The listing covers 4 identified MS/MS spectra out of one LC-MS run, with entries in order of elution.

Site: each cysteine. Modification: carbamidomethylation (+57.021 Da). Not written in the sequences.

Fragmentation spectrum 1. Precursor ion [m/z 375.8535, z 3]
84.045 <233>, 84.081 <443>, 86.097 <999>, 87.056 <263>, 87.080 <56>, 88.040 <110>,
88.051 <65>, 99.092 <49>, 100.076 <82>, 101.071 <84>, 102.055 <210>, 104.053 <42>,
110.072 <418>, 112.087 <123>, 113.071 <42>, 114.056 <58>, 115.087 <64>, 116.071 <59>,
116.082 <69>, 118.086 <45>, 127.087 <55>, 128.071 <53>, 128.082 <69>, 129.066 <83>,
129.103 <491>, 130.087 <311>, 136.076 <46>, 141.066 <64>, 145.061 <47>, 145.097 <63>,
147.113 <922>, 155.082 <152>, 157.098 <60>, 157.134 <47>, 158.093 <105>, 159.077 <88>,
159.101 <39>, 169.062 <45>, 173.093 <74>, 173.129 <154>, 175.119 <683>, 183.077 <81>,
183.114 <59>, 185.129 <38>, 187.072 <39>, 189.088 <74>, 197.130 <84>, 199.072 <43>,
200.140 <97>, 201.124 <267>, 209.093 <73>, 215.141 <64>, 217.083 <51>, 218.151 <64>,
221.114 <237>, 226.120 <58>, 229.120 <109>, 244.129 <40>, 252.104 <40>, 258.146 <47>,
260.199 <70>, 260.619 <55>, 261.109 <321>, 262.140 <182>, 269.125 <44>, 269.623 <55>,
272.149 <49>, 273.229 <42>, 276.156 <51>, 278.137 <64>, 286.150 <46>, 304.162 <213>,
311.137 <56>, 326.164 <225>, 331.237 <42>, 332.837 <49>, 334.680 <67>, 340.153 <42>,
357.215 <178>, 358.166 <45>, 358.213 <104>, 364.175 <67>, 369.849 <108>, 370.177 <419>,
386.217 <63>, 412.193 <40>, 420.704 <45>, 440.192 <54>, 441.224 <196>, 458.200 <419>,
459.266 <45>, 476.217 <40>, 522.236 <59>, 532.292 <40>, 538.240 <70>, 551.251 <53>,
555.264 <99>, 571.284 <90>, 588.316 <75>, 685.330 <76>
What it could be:
#1 ERGDINHER, 99%
Formula: C44H72N18O17
Calculated mass: 1124.5323 Da
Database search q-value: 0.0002
Labelled peaks:
84.045 immonium E-H2O
86.097 immonium L/I
87.056 immonium N
88.040 immonium D
102.055 a1
110.072 immonium H
112.087 immonium R-NH3
158.093 y1-NH3
175.119 y1
221.114 y3++
269.125 b2-NH3
269.623 y4-NH3++
278.137 y4++
286.150 b2
304.162 y2
326.164 y5-NH3++
332.837 y8+++
334.680 y5++
369.849 parent-H2O+++
370.177 parent-NH3+++
412.193 y7-NH3++
420.704 y7++
440.192 b4-H2O
441.224 y3
458.200 b4
476.217 b8++
538.240 y4-NH3
555.264 y4
571.284 b5
685.330 b6

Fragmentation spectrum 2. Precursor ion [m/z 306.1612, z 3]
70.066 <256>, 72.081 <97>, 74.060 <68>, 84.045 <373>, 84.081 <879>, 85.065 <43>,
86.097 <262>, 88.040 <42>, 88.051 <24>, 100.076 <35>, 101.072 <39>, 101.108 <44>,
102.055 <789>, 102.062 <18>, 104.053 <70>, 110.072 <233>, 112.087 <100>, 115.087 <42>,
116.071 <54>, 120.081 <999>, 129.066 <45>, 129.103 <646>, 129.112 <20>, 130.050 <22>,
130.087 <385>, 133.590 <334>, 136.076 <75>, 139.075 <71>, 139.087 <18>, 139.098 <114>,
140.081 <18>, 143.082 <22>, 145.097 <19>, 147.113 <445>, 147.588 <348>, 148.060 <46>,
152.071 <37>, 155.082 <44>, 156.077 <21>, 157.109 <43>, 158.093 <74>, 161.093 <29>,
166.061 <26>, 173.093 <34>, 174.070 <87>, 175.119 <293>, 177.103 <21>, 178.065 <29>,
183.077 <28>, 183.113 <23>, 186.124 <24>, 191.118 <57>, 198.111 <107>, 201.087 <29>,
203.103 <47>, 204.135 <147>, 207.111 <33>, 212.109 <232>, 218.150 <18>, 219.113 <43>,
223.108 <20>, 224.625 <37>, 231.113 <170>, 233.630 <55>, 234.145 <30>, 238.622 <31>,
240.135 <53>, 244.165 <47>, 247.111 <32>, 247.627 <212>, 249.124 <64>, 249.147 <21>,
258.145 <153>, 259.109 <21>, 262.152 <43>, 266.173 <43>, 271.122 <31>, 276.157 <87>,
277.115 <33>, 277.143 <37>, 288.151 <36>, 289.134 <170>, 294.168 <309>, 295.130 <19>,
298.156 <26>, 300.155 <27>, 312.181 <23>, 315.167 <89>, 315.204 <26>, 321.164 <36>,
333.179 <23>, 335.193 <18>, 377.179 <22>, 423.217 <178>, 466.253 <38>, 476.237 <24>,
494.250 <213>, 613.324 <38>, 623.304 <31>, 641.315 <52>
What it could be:
#1 RHEAFEK, 95%
Formula: C40H61N13O12
Calculated mass: 915.4563 Da
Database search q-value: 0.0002
Labelled peaks:
74.060 y1++
84.045 immonium E-H2O
84.081 immonium K-NH3
101.108 immonium K
102.055 immonium E
110.072 immonium H
112.087 immonium R-NH3
120.081 immonium F
129.103 y1-H2O
129.112 a1
130.087 y1-NH3
139.075 b2-NH3++
147.113 y1
147.588 b2++
203.103 b3-H2O++
212.109 b3++
238.622 b4-H2O++
247.627 b4++
258.145 y2-H2O
266.173 a2
276.157 y2
277.143 b2-NH3
294.168 b2
300.155 parent-H2O+++
321.164 b5++
466.253 a4
476.237 b4-H2O
494.250 b4
613.324 a5
623.304 y5
641.315 b5

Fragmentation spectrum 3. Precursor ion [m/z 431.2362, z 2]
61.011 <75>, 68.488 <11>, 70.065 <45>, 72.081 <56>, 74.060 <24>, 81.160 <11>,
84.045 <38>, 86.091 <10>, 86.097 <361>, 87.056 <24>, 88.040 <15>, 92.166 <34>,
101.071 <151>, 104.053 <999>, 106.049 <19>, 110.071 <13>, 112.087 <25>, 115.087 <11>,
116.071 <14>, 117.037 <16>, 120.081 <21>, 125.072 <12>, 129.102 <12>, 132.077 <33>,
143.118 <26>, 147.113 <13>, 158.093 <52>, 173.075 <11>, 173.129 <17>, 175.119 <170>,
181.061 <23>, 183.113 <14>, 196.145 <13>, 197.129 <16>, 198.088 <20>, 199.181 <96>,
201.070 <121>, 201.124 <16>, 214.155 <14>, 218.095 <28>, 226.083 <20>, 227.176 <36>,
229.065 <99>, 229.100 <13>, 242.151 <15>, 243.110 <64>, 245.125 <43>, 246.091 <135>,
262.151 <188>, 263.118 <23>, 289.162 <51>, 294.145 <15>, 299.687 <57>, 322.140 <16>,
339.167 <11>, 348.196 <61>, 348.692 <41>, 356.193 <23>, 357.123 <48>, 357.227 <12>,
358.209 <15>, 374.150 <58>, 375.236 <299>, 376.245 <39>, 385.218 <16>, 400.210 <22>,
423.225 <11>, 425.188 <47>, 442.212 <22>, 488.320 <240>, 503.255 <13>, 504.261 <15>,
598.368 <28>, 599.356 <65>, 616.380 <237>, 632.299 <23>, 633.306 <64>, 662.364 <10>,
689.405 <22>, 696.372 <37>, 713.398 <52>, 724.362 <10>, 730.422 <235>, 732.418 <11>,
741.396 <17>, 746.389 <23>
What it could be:
#1 MNQLLSR, 99%
Formula: C35H64N12O11S
Calculated mass: 860.4538 Da
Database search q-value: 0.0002
Labelled peaks:
84.045 immonium Q-NH3
86.097 immonium L/I
87.056 immonium N
101.071 immonium Q
104.053 immonium M
112.087 immonium R-NH3
158.093 y1-NH3
173.129 LS-CO internal
175.119 y1
183.113 LS-H2O internal
199.181 LL-CO internal
201.124 LS internal
214.155 QL-CO internal
218.095 a2
227.176 LL internal
229.065 b2-NH3
242.151 QL internal
243.110 NQ internal
245.125 y2-NH3
246.091 b2
262.151 y2
299.687 y5-H2O++
356.193 NQL internal
357.123 b3-NH3
357.227 y3-H2O
358.209 y3-NH3
374.150 b3
375.236 y3
488.320 y4
598.368 y5-H2O
599.356 y5-NH3
616.380 y5
713.398 y6-NH3
730.422 y6

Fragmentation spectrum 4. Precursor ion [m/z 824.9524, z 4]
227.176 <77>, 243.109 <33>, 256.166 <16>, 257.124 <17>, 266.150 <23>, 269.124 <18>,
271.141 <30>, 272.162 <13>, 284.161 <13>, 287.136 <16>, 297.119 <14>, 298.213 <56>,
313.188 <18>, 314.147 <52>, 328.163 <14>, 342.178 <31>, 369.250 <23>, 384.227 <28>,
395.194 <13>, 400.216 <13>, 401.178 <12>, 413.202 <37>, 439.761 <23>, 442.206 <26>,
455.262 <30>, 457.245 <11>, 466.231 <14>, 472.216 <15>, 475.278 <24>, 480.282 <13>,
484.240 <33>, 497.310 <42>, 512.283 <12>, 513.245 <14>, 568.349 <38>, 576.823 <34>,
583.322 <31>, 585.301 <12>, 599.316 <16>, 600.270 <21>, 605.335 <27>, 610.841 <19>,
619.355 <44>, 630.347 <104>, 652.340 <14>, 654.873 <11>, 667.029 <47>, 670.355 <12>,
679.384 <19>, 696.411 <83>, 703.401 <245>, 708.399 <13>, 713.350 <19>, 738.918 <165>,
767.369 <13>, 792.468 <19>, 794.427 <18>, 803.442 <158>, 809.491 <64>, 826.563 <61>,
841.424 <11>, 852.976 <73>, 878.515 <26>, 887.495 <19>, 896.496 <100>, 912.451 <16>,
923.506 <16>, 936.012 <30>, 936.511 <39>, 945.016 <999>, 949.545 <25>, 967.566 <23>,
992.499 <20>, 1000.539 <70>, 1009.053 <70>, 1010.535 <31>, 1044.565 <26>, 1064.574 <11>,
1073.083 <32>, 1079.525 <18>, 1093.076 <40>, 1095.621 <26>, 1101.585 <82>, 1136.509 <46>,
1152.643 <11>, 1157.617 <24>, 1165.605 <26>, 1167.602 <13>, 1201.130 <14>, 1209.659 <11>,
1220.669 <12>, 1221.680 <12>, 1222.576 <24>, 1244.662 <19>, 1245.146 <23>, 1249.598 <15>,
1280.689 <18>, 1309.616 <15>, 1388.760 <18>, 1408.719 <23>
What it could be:
#1 ILAAQAQLSAQGGAQPSVEAPAPPRPTATQLTR, 99%
Formula: C142H238N44O46
Calculated mass: 3295.7637 Da
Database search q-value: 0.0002
Labelled peaks:
227.176 b2
243.109 QGG internal
256.166 LAA internal
257.124 AQG internal
266.150 PAP internal
269.124 SAQ-H2O internal
271.141 AAQ internal
272.162 LSA internal
284.161 PSV internal
287.136 SAQ internal
298.213 b3
313.188 AQL internal
314.147 AQGG internal
328.163 QAQ internal
342.178 AAQA internal
369.250 b4
384.227 LAAQ internal
413.202 PSVE internal
480.282 b5-NH3
484.240 PSVEA internal
497.310 b5
568.349 b6
610.841 y11-NH3++
619.355 y11++
630.347 y18+++
654.873 y12++
679.384 b7-NH3
696.411 b7
703.401 y13++
738.918 y14++
792.468 b8-NH3
794.427 y15-H2O++
803.442 y15++
809.491 b8
852.976 y16++
878.515 b9-H2O
887.495 y8
896.496 y17++
936.012 y18-H2O++
936.511 y18-NH3++
945.016 y18++
949.545 b10-H2O
967.566 b10
1000.539 y30+++
1009.053 y19++
1044.565 y20++
1064.574 y21-NH3++
1073.083 y21++
1093.076 y22-NH3++
1095.621 b11
1101.585 y22++
1152.643 b12
1165.605 y23++
1201.130 y24++
1209.659 b13
1220.669 y11-NH3
1221.680 y11-NH3 isotope
1244.662 y25++
1280.689 b14
1388.760 y13-NH3

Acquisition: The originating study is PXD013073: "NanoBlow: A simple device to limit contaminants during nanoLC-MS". The sample was taken from Mus musculus. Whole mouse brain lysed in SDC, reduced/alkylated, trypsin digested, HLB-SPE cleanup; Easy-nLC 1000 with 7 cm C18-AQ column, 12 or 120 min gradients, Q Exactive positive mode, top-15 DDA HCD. Sample conditions: material: brain tryptic digest; dose: 500 ng peptide injected. Proteins were proteolysed with trypsin. The measurements used Q Exactive as the mass spectrometer and HCD for fragmentation.